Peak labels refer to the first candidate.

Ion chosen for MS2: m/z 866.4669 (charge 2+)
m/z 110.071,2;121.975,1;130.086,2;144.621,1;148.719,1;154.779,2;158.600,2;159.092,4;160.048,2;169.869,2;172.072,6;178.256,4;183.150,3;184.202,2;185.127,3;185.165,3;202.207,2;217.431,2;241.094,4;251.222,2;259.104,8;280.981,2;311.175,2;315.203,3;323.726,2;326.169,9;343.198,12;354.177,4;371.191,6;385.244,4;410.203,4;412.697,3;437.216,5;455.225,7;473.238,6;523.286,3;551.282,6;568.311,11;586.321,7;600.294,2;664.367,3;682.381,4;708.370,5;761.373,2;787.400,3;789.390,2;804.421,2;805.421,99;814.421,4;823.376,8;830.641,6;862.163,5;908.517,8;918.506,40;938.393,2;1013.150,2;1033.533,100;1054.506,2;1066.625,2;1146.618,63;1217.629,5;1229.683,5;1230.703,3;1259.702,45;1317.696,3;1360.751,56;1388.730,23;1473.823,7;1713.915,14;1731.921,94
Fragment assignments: 185.127 (y1), 385.244 (y3), 708.370 (y6), 805.421 (y7), 918.506 (y8), 1033.533 (y9), 1146.618 (y10), 1259.702 (y11), 1360.751 (y12), 1473.823 (y13), 172.072 (b2), 259.104 (b3), 473.238 (b5), 586.321 (b6), 241.094 (b3-18), 354.177 (b4-18), 455.225 (b5-18), 568.311 (b6-18), 682.381 (b7-17), 1731.921 (prec), 110.071 (immonium H)
Best hit: GNSLTLIDLPGHESLR[Label:13C(6)15N(4)] - 99%
Modifications: a heavy SILAC label on R16
Chemical formula: C68[13C]6H124N18[15N]4O25
Error: +0.1 ppm
Bond coverage: 11 of 15
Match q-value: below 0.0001
Protein: Signal recognition particle receptor subunit beta (SRPRB, Q9Y5M8)
Species: Homo sapiens
Precursor neutral mass: 1730.919 Da

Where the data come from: This one is from Homo sapiens. Sample conditions: strain: Jurkat T cells with heavy-labelled Raji B cells; material: PD-1-OST affinity-purified complexes from cell lysate; extract: Strep-Tactin affinity purification. Digested with trypsin. What were the spectra measured on? Orbitrap Fusion Lumos. Fragment peaks have been charge-reduced to 1+ wherever their charge could be determined.